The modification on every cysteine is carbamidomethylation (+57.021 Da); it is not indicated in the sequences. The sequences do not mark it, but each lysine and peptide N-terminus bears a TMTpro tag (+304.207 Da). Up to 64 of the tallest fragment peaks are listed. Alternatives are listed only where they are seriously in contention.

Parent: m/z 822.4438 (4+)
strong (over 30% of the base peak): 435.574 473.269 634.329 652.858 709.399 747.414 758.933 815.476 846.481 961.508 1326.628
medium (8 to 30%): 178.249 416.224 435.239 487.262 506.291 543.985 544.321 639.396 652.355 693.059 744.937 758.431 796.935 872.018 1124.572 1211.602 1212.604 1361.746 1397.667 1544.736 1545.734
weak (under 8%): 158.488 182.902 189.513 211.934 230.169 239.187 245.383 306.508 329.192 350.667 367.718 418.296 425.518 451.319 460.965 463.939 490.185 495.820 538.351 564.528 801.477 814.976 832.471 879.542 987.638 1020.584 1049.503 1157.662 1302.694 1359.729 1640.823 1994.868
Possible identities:
#1 HADKEDLVILFADSYDVLFASGPR (secure)
Elemental formula: C138[13C]14H234N32[15N]4O44 | Theoretical neutral mass: 3285.7531 Da | Mass error: -2.1 ppm | Matched intensity: 73% | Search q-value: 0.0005 | Source protein: Procollagen-lysine,2-oxoglutarate 5-dioxygenase 1 (PLOD1, Q02809) | Protein positions: 88-111 | Taxon: Homo sapiens | Residues the ladder does not order: H1-D6, G22-R24
Assignments: y3 (329.192) | y4 (416.224) | y5 (487.262) | y6 (634.329) | y7 (747.414) | y8 (846.481) | y9 (961.508) | y10 (1124.572) | y11 (1211.602) | y12 (1326.628) | y13 (1397.667) | y14 (1544.736) | b6(2+) (652.858) | b6(3+) (435.574) | b7(2+) (709.399) | b7(3+) (473.269) | b8(2+) (758.933) | b8(3+) (506.291) | b9(2+) (815.476) | b9(3+) (543.985) | b10(2+) (872.018) | b9(3+) M+1 (544.321) | y11 M+1 (1212.604) | y14 M+1 (1545.734)

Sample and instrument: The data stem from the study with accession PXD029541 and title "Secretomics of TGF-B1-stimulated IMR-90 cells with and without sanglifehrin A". This one is from Homo sapiens. Sample conditions: strain: IMR-90; material: lung fibroblast culture supernatant (secretome); method: TMT multiplexed, Orbitrap Fusion Lumos; extract: tryptic peptides. The enzyme used for digestion was trypsin.